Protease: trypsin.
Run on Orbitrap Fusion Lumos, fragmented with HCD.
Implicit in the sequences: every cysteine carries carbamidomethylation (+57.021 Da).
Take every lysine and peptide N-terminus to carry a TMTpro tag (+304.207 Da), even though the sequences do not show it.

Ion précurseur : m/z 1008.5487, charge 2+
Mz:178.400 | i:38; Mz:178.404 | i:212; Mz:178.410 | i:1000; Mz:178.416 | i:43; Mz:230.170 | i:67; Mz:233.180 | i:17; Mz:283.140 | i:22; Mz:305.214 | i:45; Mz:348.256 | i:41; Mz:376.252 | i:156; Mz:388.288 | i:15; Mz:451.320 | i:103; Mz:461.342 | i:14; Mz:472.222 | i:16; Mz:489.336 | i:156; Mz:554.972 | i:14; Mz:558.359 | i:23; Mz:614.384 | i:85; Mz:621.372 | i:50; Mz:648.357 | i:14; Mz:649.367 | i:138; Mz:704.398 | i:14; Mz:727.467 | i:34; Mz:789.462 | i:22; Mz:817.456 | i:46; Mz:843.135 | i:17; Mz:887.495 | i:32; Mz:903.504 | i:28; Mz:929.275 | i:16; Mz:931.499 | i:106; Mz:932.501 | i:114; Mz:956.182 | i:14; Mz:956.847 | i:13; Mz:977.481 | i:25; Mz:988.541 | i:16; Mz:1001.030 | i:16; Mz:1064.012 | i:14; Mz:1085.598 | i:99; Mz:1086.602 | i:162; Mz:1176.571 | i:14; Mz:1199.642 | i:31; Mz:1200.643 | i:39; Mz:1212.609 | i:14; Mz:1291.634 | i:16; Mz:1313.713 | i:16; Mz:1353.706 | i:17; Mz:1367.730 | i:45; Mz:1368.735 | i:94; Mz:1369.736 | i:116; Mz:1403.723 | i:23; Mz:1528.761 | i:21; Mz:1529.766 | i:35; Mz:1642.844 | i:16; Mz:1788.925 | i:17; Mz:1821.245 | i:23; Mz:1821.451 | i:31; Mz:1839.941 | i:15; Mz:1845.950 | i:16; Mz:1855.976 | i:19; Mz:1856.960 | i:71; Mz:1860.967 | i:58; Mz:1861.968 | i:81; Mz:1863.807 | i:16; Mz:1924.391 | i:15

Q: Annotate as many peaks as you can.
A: 451.320 -> y1 +K, 614.384 -> y2 +Y, 727.467 -> y3 +I, 887.495 -> y4 +C, 988.541 -> y5 +T, 1085.598 -> y6 +P, 1199.642 -> y7 +N, 1367.730 -> y9 +PA, 376.252 -> b1 +A, 489.336 -> b2 +L, 649.367 -> b3 +C, 817.456 -> b5 +PA, 931.499 -> b6 +N, 348.256 -> a1, 461.342 -> a2, 621.372 -> a3, 789.462 -> a5, 903.504 -> a6, 283.140 -> internal-PAN, 472.222 -> internal-PTCI, 305.214 -> intact tag, 932.501 -> b6 iso1, 1200.643 -> y7 iso1

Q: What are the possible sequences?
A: ALCPANPTCIYK
Estimated confidence: very high

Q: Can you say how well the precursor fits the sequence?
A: theoretical_mz=1008.5487; error=0.0 ppm.

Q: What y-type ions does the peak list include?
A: y1, y2, y3, y4, y5, y6, y7 and y9.

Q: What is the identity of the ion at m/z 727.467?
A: The ion y3 gives the peak at m/z 727.467; it corresponds to the last 3 residues (IYK), charge 1+.